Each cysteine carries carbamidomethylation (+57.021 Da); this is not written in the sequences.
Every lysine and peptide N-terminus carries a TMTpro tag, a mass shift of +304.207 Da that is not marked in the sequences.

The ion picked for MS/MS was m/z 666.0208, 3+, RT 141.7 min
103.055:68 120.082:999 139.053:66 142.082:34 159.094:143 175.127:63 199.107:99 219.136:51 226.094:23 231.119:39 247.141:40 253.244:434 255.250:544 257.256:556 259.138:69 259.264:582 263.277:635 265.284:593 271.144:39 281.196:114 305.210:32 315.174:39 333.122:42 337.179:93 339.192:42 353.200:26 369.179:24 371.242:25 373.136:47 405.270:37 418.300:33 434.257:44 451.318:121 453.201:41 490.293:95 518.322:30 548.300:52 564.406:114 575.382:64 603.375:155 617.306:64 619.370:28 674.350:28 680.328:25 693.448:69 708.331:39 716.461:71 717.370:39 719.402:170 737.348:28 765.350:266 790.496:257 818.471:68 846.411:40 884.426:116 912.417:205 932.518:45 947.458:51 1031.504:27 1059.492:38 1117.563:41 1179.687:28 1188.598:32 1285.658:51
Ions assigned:
451.318: y(1)
564.406: y(2)
693.448: y(3)
790.496: y(4)
434.257: b(1)
548.300: b(2)
708.331: b(3)
765.350: b(4)
912.417: b(5)
1059.492: b(6)
680.328: a(3)
884.426: a(5)
120.082: F immonium
Proposed peptides:
  ENCGFFFPEIK, 0.99
Mods: only the fixed ones | Chemical formula: C81[13C]14H140N16[15N]4O24S | Share of listed intensity explained: 29% | Backbone bonds with an ion: 10 of 10 | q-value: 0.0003 | Observed mass: 1995.041 Da | Stretches of unproven order: none

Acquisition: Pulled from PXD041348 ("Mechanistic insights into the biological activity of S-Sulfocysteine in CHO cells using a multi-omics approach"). The sample originates from Cricetulus griseus. The sample: run type: fraction series; strain: CHO-K1 GS; material: cells; extract: tryptic peptides, high pH reversed-phase fraction; fraction: fraction 3. Proteins were digested with trypsin. The experiment used timsTOF Pro as its mass spectrometer.